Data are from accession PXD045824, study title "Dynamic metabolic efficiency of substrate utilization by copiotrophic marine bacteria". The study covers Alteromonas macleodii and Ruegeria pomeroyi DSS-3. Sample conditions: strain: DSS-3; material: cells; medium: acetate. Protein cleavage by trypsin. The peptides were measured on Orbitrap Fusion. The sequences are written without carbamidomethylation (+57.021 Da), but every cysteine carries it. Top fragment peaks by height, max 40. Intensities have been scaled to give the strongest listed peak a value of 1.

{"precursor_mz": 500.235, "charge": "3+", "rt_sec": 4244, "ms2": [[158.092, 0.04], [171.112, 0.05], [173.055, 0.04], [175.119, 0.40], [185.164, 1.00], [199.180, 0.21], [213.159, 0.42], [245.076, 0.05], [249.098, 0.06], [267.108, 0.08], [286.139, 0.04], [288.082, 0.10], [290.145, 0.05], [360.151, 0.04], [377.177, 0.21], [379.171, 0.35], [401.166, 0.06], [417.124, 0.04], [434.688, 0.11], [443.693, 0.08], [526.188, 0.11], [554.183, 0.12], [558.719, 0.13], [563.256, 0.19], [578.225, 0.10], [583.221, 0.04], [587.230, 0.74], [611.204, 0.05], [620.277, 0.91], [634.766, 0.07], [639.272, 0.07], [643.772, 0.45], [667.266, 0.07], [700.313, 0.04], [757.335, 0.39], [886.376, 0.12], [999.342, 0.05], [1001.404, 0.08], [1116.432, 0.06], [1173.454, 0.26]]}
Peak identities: 158.092 y1-NH3; 171.112 internal IG; 173.055 internal GD; 175.119 y1; 185.164 a2; 213.159 b2; 245.076 internal DE; 249.098 internal EH-H2O; 267.108 internal EH; 286.139 internal IGD; 288.082 internal GDD; 290.145 y2; 360.151 y3-NH3; 377.177 y3; 379.171 y6^2; 401.166 internal IGDD; 417.124 internal GDDE; 434.688 y7-H2O^2; 443.693 y7^2; 558.719 y9^2; 563.256 y4; 578.225 y10-H2O^2; 587.230 y10^2; 620.277 y5; 634.766 y11-H2O^2; 643.772 y11^2; 700.313 y12^2; 757.335 y6; 886.376 y7; 1001.404 y8; 1116.432 y9; 1173.454 y10
Best hit: VLIGDDEHGWSDR
P(correct): 99%
Mods: none
Formula: C64H95N19O23
Theoretical neutral mass: 1497.6848 Da
Backbone bonds with an ion: 12 of 12
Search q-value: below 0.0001